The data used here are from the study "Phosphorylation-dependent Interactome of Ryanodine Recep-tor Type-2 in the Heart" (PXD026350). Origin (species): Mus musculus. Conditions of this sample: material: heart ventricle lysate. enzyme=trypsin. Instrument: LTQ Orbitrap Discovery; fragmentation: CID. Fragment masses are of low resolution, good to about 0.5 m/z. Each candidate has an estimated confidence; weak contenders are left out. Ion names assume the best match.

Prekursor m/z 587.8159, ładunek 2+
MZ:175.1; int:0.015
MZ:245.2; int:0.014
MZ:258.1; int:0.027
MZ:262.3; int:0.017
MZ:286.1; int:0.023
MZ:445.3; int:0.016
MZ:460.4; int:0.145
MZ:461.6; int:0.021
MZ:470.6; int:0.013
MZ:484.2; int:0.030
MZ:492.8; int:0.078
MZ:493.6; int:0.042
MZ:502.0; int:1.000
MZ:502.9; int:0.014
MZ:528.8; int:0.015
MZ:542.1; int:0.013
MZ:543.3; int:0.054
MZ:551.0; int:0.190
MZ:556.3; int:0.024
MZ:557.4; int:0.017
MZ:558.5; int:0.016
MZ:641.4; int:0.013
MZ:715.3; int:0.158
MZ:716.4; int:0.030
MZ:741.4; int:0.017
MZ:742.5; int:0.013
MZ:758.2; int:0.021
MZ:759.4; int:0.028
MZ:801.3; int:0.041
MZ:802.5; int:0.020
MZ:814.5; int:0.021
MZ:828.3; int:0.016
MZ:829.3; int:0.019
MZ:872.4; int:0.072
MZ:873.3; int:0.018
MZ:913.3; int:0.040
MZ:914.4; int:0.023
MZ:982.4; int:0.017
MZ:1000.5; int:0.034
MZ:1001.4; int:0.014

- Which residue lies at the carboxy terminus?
  Residue: arginine (R).

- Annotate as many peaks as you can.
  a2: 258.1
b2: 286.1
y4: 460.4
y9^2: 502.0
b6: 715.3
b6 M+1: 716.4
b7: 814.5
y8-NH3: 872.4
y8-NH3 M+1: 873.3
b9: 1000.5
b9 M+1: 1001.4

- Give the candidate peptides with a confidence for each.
  1. (cam)-DLASRDVVSR 85%

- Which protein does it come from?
  Succinate dehydrogenase [ubiquinone] flavoprotein subunit, mitochondrial (Sdha, Q8K2B3), residues 336 to 345.

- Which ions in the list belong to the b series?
  b2, b6, b7 and b9.

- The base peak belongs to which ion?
  The peak at m/z 502.0 is y9^2: the last 9 residues (LASRDVVSR), charge 2+.

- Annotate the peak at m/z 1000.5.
  m/z 1000.5 is labelled b9, which refers to the first 9 residues (DLASRDVVS), charge 1+.